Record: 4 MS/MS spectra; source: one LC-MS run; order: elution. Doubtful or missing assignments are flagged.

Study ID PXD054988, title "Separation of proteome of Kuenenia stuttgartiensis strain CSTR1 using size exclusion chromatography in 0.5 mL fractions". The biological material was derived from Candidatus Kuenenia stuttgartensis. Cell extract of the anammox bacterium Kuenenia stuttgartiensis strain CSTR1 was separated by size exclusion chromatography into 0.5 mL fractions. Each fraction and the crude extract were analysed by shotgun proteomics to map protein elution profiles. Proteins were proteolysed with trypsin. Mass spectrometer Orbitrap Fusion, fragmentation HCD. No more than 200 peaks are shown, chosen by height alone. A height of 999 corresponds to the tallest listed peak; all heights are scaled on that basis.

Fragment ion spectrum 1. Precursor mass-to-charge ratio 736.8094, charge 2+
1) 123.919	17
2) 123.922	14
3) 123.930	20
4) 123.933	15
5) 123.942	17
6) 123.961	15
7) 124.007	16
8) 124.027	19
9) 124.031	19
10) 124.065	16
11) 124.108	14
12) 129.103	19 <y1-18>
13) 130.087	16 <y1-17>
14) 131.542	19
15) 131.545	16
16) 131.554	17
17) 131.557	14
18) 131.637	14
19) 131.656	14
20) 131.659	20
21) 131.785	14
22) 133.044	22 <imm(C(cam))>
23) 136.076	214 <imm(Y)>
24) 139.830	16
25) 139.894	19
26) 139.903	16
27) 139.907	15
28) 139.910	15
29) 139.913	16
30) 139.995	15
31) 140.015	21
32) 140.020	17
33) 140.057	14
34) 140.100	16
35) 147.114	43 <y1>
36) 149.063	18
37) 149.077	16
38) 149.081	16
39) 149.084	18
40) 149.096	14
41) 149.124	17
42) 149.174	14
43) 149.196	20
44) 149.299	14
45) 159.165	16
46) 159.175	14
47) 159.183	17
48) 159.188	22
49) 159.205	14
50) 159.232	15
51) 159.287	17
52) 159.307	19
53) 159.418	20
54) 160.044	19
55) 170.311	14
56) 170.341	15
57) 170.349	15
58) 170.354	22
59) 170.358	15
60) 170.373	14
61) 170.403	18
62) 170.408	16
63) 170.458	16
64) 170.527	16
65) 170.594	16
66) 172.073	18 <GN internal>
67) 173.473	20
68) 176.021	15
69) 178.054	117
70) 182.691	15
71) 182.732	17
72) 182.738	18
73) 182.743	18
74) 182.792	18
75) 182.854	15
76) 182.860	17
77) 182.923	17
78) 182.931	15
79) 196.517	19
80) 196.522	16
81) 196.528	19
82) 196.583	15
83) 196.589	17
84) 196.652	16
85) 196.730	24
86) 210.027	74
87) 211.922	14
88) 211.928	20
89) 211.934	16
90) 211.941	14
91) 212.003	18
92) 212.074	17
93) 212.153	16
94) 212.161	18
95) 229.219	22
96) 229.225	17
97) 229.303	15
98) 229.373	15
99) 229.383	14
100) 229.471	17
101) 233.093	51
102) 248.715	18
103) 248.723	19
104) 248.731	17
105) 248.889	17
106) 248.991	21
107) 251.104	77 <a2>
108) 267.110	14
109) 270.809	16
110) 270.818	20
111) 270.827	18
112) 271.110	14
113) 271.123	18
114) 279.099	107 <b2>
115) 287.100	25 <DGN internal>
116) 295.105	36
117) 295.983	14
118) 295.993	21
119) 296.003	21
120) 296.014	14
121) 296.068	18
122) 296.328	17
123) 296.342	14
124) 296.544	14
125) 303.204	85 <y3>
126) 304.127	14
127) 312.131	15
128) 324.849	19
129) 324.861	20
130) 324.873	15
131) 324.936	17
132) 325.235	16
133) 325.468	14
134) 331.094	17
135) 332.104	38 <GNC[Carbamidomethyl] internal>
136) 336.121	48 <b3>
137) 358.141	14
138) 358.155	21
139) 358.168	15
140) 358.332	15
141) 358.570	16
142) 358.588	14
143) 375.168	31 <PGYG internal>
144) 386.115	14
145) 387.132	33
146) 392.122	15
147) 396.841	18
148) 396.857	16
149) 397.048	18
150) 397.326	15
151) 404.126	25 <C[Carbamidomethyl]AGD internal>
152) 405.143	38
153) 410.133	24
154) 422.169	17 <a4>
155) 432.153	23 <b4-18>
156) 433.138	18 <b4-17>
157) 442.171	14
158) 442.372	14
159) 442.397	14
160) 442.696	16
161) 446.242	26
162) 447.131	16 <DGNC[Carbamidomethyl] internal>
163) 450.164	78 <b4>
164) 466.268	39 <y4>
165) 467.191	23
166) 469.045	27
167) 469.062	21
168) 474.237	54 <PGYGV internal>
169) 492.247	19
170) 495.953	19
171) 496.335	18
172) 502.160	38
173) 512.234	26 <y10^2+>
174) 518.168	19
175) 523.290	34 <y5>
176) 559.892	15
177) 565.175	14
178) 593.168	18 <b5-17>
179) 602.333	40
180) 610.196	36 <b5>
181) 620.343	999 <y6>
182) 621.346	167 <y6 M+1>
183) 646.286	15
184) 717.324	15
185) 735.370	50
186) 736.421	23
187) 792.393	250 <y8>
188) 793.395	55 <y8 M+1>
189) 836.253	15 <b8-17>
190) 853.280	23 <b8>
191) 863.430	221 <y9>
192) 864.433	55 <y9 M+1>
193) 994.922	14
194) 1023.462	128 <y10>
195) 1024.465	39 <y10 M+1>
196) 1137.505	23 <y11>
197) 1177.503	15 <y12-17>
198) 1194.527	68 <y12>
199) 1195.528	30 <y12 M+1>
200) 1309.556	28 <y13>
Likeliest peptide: YDGNC[Carbamidomethyl]AGDPGYGVK - 99%
Error: +0.3 ppm

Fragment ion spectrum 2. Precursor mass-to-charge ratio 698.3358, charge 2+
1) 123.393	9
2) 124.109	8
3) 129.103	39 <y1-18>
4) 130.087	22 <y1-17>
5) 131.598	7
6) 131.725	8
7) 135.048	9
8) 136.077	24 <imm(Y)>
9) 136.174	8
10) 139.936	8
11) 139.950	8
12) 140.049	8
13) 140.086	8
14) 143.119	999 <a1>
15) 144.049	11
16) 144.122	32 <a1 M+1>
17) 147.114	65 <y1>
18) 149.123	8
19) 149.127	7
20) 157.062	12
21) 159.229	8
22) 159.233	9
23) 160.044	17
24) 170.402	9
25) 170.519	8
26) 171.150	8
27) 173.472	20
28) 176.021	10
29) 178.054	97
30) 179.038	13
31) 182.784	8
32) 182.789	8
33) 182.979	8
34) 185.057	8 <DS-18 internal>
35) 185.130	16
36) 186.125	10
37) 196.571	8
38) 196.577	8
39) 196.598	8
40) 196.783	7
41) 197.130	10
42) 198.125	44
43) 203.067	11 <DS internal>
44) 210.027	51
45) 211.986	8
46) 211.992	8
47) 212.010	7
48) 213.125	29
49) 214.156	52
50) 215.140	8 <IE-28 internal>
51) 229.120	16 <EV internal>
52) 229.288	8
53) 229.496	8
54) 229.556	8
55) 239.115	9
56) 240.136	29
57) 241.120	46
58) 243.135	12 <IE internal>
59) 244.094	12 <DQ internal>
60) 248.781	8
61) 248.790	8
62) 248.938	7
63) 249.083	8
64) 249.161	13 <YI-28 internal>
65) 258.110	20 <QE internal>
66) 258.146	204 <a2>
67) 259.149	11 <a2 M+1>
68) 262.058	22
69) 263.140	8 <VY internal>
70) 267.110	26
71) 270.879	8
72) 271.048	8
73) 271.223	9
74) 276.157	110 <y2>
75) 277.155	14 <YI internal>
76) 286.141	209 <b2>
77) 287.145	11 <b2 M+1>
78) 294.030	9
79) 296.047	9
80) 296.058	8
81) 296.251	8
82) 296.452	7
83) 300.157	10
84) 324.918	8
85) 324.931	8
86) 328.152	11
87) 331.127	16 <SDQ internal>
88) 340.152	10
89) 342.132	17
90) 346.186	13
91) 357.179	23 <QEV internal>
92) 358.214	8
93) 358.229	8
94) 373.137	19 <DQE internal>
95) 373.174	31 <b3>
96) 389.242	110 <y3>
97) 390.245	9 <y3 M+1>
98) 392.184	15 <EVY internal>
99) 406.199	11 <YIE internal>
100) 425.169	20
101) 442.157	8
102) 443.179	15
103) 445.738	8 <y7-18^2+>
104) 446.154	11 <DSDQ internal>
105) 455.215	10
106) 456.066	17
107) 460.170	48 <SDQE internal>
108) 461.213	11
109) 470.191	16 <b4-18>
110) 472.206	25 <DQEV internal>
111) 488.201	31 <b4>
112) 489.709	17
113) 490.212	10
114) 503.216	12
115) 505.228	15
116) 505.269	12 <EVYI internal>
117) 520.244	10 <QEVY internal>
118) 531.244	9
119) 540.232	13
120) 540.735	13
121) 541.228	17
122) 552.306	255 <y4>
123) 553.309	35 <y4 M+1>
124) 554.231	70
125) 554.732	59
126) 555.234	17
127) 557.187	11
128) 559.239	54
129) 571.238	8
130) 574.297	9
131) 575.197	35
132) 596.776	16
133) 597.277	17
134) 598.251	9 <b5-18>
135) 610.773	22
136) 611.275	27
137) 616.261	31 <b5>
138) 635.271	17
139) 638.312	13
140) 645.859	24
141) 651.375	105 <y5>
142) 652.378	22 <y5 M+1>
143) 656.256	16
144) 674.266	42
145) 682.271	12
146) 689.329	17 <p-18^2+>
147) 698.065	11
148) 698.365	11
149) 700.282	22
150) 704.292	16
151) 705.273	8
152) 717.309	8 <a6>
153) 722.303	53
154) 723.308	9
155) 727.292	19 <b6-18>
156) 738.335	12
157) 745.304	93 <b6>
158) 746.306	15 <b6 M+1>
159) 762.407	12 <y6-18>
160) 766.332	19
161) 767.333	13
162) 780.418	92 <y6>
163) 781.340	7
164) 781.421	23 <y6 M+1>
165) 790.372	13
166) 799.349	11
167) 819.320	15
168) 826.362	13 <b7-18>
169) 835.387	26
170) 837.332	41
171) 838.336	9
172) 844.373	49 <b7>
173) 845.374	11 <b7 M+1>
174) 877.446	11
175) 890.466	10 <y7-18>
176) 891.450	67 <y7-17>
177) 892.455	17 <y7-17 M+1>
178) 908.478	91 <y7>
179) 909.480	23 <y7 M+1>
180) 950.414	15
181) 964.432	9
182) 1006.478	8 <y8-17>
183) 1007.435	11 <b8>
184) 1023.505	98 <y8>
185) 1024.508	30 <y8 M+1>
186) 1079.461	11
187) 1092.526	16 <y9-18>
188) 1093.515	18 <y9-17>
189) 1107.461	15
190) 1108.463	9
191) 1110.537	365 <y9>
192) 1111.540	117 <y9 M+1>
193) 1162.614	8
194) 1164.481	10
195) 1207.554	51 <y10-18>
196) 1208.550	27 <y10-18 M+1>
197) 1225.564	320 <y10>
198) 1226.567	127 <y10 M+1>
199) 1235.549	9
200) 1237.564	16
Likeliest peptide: [Carbamidomethyl]-LDSDQEVYIEK - 65%

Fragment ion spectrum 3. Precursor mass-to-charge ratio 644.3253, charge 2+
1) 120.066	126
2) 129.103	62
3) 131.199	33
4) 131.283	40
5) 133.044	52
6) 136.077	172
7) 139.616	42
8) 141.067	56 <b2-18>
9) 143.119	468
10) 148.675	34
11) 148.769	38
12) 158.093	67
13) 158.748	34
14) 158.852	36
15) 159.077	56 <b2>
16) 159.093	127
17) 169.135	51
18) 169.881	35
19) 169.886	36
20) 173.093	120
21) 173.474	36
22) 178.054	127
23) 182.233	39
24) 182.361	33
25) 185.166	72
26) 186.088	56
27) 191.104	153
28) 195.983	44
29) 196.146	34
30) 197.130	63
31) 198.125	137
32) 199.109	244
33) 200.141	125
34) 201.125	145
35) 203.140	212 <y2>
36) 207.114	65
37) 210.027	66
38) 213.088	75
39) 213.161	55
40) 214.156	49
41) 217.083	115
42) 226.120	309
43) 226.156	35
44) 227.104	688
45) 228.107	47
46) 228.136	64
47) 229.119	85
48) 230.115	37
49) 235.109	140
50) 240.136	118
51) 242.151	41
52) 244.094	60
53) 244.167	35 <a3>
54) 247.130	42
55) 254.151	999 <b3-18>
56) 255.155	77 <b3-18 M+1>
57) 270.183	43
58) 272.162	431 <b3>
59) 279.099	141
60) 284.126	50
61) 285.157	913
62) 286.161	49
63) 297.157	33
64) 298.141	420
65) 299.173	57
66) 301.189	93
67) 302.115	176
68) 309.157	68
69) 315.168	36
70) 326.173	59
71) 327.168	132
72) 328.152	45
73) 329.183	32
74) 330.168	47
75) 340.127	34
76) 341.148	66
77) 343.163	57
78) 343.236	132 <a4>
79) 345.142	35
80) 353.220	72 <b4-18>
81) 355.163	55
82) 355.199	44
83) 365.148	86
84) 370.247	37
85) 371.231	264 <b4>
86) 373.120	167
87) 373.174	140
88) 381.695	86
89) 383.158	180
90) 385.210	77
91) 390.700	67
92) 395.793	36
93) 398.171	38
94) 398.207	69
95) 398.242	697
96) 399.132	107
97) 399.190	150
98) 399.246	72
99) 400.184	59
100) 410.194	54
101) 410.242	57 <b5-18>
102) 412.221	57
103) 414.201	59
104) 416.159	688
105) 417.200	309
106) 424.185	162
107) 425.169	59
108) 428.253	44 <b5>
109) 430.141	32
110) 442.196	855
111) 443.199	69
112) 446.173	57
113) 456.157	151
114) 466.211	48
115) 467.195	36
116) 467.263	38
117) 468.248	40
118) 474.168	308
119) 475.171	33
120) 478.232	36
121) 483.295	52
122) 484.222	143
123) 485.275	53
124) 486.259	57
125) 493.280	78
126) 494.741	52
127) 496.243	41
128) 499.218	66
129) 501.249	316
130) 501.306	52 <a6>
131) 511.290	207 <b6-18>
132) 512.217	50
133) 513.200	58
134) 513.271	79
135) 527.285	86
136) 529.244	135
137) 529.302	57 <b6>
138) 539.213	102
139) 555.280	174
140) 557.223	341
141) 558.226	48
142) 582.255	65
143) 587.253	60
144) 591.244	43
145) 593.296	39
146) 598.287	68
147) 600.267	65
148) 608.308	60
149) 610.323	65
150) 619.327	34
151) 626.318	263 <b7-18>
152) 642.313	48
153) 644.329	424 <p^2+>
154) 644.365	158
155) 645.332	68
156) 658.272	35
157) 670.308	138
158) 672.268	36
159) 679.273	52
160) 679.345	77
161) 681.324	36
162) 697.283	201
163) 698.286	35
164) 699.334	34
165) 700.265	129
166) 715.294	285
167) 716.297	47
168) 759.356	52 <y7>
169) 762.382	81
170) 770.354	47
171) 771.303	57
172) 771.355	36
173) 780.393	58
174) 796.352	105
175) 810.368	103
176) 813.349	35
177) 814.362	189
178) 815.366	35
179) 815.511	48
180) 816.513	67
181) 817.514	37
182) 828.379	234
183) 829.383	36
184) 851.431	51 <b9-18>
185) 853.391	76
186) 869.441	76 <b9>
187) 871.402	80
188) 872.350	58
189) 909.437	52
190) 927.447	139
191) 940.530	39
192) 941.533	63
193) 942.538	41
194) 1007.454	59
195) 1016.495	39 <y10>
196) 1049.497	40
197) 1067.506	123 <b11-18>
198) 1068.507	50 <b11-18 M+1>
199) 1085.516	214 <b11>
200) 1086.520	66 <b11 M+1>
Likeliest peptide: GTIVGTDPQTDIA - 75%

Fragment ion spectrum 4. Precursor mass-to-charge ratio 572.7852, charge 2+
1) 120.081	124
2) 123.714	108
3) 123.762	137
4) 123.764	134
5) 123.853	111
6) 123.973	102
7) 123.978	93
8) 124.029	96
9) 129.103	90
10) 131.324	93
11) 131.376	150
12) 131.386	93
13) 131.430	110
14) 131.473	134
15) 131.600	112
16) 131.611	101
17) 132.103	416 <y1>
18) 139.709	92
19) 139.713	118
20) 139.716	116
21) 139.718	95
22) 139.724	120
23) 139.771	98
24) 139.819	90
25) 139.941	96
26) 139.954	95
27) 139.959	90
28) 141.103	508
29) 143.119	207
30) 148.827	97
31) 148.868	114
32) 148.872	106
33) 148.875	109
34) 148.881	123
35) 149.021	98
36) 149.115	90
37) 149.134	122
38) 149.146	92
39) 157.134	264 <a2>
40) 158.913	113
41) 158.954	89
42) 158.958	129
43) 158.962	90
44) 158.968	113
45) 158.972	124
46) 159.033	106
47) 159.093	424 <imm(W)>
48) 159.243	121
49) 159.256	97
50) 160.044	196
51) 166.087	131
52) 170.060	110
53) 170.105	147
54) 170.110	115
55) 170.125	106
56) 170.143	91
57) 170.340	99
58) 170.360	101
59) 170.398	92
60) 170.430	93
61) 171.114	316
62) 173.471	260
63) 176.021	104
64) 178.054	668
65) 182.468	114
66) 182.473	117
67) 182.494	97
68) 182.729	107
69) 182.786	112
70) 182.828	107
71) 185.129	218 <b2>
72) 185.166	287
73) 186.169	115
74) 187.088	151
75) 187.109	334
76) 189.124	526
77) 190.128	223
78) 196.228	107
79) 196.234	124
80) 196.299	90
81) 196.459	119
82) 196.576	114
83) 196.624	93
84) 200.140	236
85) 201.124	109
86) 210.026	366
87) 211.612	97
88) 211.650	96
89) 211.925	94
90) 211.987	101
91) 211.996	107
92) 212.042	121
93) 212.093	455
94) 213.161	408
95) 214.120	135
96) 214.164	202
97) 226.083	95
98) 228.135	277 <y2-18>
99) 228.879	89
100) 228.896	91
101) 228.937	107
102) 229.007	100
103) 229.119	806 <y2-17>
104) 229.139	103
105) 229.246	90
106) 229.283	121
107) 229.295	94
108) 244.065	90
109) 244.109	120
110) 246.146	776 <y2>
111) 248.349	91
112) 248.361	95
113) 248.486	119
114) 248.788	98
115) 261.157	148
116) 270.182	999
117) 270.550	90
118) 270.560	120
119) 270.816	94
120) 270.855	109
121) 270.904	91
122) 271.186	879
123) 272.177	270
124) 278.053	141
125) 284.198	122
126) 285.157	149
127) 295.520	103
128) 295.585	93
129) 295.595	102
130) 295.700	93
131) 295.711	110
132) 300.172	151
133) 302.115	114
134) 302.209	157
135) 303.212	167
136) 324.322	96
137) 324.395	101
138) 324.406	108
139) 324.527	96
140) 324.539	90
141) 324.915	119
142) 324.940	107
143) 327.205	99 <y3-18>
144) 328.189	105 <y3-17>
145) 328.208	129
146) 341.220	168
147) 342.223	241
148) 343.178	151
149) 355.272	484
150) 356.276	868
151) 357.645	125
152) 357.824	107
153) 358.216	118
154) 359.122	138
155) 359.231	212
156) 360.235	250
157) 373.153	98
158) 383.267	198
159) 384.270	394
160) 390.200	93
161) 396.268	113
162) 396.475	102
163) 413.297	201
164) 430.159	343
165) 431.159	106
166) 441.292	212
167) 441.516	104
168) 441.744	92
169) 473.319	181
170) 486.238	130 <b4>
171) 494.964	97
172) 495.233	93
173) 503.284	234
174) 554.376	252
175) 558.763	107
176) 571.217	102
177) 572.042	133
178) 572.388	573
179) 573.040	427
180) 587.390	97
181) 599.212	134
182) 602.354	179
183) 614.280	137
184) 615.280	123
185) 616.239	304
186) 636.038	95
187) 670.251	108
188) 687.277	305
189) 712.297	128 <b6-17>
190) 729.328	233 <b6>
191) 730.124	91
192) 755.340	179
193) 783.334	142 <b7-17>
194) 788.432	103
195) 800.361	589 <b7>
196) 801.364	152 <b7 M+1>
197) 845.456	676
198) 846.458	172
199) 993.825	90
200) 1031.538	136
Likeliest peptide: IAWDENAVNL - 99%
Error: -0.2 ppm; Source protein: Conserved hypothetical iron sulfur protein (KsCSTR_18960, Q1Q2E9); Protein positions: 242-251